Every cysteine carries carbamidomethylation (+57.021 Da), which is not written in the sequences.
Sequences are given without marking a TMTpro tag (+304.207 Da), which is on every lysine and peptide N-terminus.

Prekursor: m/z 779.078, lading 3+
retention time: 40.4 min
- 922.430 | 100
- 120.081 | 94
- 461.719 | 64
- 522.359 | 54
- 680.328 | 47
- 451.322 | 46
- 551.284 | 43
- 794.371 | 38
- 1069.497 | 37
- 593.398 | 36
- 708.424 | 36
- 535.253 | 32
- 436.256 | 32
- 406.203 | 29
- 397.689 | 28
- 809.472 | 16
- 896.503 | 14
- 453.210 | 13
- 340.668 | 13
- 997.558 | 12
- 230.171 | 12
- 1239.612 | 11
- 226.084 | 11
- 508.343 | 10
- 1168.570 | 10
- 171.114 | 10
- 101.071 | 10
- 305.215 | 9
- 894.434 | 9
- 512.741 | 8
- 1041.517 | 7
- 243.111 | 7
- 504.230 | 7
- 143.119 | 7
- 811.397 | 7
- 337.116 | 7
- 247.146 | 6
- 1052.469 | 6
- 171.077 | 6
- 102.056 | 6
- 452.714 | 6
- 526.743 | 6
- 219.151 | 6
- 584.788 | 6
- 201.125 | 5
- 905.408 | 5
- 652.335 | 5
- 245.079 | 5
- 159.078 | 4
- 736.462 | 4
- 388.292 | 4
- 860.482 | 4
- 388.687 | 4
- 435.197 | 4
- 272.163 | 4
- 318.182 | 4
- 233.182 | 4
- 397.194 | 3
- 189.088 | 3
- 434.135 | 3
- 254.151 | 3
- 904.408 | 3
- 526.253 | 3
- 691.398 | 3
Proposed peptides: no reliable match
Precursor neutral mass: 2334.212 Da

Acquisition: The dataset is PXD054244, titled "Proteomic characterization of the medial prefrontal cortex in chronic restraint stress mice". Organism of origin: Mus musculus. Digestion: trypsin. Acquisition was done on Orbitrap Fusion Lumos.